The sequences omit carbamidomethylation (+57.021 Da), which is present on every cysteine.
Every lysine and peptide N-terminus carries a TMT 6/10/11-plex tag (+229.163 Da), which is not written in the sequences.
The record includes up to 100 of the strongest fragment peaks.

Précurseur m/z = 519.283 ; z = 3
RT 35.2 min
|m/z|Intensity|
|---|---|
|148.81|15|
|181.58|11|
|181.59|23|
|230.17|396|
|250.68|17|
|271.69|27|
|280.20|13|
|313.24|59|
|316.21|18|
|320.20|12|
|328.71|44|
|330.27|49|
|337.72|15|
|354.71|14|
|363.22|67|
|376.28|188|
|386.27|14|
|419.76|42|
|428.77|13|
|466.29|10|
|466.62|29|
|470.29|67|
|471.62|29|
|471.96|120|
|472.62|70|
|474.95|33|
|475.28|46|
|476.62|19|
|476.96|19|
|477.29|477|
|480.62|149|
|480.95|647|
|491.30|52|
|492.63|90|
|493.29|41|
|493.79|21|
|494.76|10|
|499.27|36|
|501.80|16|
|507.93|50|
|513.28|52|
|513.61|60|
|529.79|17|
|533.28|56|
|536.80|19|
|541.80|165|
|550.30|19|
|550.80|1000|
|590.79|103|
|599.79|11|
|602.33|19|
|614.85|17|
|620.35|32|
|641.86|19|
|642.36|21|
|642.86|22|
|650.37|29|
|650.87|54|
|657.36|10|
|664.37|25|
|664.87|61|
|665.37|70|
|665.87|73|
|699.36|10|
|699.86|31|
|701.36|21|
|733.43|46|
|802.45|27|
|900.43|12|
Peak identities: {"y1 +K": 376.28, "y2 +D": 491.30, "y3 +E": 620.35, "y4 +L": 733.43, "y5 +S[+79.9663]": 900.43, "b1 +R": 386.27, "b2(2+) +R": 271.69, "b3(2+) +N": 328.71, "b6(2+) +S[+79.9663]LE": 533.28, "b7(2+) +D": 590.79, "y3-H2O": 602.33, "y5-H3PO4": 802.45, "y7-H3PO4(2+)": 536.80, "b3-NH3(2+)": 320.20, "b4-H3PO4(2+)": 363.22, "b5-H3PO4(2+)": 419.76, "b7-H3PO4(2+)": 541.80, "prec-H2O(3+)": 513.28, "prec-NH3(3+)": 513.61, "tag ion": 230.17}
Possible peptides:
* RRNS[+79.9663]LEDK (confidence 99%)
Modifications: phosphorylation on S4 | Molecular formula: C56[13C]8H113N18[15N]2O22P | Explained intensity: 28% | Backbone bonds with an ion: 7 of 7 | Protein: Adenylyl cyclase beta (PF3D7_0802600, C0H4R1) | Organism: Plasmodium falciparum | Order not shown by the fragments: none

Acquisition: The analysed material came from Plasmodium falciparum 3D7. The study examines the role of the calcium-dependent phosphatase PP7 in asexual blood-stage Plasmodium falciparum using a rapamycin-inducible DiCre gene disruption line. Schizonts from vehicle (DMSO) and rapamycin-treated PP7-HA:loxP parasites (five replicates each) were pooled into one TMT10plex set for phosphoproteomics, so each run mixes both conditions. Recorded for this sample: strain: 3D7 DiCre PP7-HA:loxP; material: schizonts (saponin-lysed parasite pellet); medium: RPMI 1640 with Albumax II in human erythrocytes; extract: SMOAC phosphopeptide enrichment, basic reversed-phase fractionation; tmt channels: vehicle (DMSO) vs rapamycin-induced PP7 disruption, 5 each; fraction: fraction 4. The proteins were cleaved with trypsin. MS/MS on Orbitrap Eclipse, fragmentation by CID.